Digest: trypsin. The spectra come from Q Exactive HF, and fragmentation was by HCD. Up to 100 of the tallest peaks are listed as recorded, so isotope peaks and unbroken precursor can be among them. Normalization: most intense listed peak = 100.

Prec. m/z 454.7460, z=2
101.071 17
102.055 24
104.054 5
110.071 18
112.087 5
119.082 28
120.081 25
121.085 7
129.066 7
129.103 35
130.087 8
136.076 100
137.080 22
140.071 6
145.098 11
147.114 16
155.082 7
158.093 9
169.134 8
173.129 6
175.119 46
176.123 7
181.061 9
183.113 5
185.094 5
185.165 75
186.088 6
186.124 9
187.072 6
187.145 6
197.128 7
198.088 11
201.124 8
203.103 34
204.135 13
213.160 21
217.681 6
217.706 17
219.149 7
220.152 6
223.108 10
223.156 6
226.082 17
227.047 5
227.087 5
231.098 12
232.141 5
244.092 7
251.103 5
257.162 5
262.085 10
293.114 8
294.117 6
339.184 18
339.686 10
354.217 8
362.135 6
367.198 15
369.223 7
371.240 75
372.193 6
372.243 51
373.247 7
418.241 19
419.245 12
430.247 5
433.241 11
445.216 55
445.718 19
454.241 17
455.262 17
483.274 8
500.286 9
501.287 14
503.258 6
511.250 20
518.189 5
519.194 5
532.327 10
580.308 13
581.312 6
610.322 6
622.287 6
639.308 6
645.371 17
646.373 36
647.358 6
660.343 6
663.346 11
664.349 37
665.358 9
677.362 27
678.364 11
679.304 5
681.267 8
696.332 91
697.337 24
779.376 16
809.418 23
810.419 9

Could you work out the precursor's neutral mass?
M = (m/z − 1.00728) × 2 = 907.477 Da.

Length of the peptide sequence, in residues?
A total of 9 residues.

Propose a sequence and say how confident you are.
{"VLGQGSYGK": "almost certain, 99%"}

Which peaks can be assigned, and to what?
mz,ion
136.076,imm. Y
696.332,y7
185.165,a2
129.103,y1-H2O
697.337,y7 M+1
809.418,y8
137.080,imm. Y M+1
213.160,b2
511.250,y5
101.071,imm. Q
147.114,y1
367.198,y3
204.135,y2
810.419,y8 M+1
186.124,y2-H2O
130.087,y1-NH3
639.308,y6
622.287,y6-NH3
679.304,y7-NH3

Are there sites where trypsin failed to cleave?
Missed sites: 0.

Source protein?
Ribosomal protein S6 kinase alpha-2 (RPS6KA2, Q15349), residues 64 to 72.

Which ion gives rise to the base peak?
m/z 136.076 is assigned as imm. Y, that is, the immonium ion of tyrosine.